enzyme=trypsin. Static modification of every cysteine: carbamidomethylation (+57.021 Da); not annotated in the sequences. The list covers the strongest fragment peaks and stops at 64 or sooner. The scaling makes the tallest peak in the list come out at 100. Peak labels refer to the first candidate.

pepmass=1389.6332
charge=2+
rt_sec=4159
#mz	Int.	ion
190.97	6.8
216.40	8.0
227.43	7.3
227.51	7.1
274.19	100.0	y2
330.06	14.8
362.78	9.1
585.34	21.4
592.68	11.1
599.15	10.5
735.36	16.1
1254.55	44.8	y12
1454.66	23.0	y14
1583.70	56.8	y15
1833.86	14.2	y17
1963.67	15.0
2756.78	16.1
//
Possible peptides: {"DDGGLAETVSHIESIGGQACSFTGDVR": 0.60}
Precursor neutral mass: 2777.252 Da